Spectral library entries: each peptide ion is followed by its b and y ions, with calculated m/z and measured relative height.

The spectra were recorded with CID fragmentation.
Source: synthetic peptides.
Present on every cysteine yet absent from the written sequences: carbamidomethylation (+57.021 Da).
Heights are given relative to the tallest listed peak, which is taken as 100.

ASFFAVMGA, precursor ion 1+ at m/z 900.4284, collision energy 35
377.1853 2 y4
448.2224 3 y5
453.2133 1 b4
524.2504 12 b5
595.2908 10 y6
623.3188 59 b6
742.3593 5 y7
754.3593 100 b7
811.3807 49 b8

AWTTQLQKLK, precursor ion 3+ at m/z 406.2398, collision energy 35
130.6021 4 y2^2
258.1237 15 b2
258.6788 2 y4^2
379.2502 1 y6^2
388.2918 3 y3
429.7740 4 y7^2
480.2979 100 y8^2
535.8033 11 b9^2
573.3375 4 y9^2

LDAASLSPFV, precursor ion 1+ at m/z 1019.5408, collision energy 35
362.2074 20 y3
449.2395 66 y4
458.2245 9 b5
562.3235 8 y5
571.3086 17 b6
649.3555 11 y6
658.3406 100 b7
720.3926 9 y7
755.3934 7 b8
791.4298 11 y8
902.4618 56 b9
906.4567 1 y9

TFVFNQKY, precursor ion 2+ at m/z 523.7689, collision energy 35
182.0812 15 y1
249.1234 54 b2
310.1761 5 y2
348.1918 22 b3
399.7109 8 y6^2
433.2320 15 b7^2
438.2347 4 y3
473.2451 3 y7^2
495.2602 15 b4
552.2776 16 y4
609.3031 2 b5
699.3461 55 y5
737.3617 7 b6
798.4145 100 y6
865.4567 27 b7

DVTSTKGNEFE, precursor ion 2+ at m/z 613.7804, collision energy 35
215.1026 14 b2
295.1288 54 y2
316.1503 13 b3
403.1823 3 b4
424.1714 5 y3
466.7196 6 b9^2
504.2300 5 b5
506.7327 92 y9^2
538.2144 2 y4
540.2538 31 b10^2
556.2669 2 y10^2
595.2358 44 y5
632.3250 8 b6
689.3464 2 b7
723.3308 13 y6
803.3893 12 b8
824.3785 20 y7
911.4105 33 y8
932.4319 100 b9
1012.4582 61 y9
1079.5004 46 b10

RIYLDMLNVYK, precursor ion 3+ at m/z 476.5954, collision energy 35
147.1128 13 y1
262.1474 7 y4^2
310.1761 20 y2
318.6894 13 y5^2
331.1870 13 b5^2
384.2097 47 y6^2
396.7073 40 b6^2
409.2445 20 y3
433.2558 40 b3
441.7231 27 y7^2
453.2493 87 b7^2
510.2708 13 b8^2
523.2875 100 y4
546.3398 20 b4
559.8050 47 b9^2
636.3715 60 y5
641.3367 40 b10^2
661.3668 53 b5
767.4120 20 y6
792.4073 27 b6

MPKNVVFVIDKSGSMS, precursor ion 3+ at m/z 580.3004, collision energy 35
237.0903 2 y2
335.1913 7 b6^2
408.7255 13 b7^2
412.6945 15 y8^2
458.2597 51 b8^2
462.2288 9 y9^2
468.1759 4 y5
471.2384 2 b4
514.8017 44 b9^2
535.7630 16 y10^2
570.3068 2 b5
572.3152 8 b10^2
596.2708 7 y6
634.8314 2 y12^2
636.3627 12 b11^2
669.3752 17 b6
679.8787 6 b12^2
691.8528 3 y13^2
708.3894 9 b13^2
711.2978 49 y7
751.9054 38 b14^2
755.9003 6 y14^2
804.4267 4 y15^2
816.4437 17 b7
817.4257 100 b15^2
824.3818 45 y8
915.5121 11 b8
923.4503 7 y9
1070.5187 5 y10

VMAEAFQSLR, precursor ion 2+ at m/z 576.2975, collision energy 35
175.1190 3 y1
231.1162 20 b2
288.2030 6 y2
302.1533 8 b3
375.2350 25 y3
425.7245 2 y7^2
431.1959 11 b4
461.2431 14 y8^2
502.2330 17 b5
503.2936 26 y4
526.7633 12 y9^2
649.3014 13 b6
650.3621 49 y5
721.3992 40 y6
777.3600 14 b7
850.4418 27 y7
864.3920 4 b8
921.4789 100 y8
977.4761 5 b9
1052.5193 3 y9

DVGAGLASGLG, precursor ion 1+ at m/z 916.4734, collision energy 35
404.2140 1 y5
513.2667 6 b6
574.3195 3 y7
584.3038 11 b7
645.3566 2 y8
671.3359 11 b8
702.3781 13 y9
728.3574 17 b9
801.4465 1 y10
841.4414 100 b10

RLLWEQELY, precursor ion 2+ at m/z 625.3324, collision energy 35
182.0812 12 y1
270.1924 2 b2
285.1815 2 b4^2
295.1652 11 y2
383.2765 12 b3
413.7321 3 b6^2
424.2078 5 y3
478.2534 31 b7^2
534.7955 100 b8^2
552.2664 6 y4
569.3558 38 b4
681.3090 4 y5
698.3984 7 b5
826.4570 7 b6
867.3883 7 y6
955.4996 29 b7
980.4724 2 y7
1068.5836 45 b8

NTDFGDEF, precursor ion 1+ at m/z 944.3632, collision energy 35
331.1248 4 b3
467.1772 2 y4
478.1932 11 b4
535.2147 6 b5
614.2457 34 y5
650.2416 27 b6
729.2726 23 y6
779.2842 100 b7
830.3203 8 y7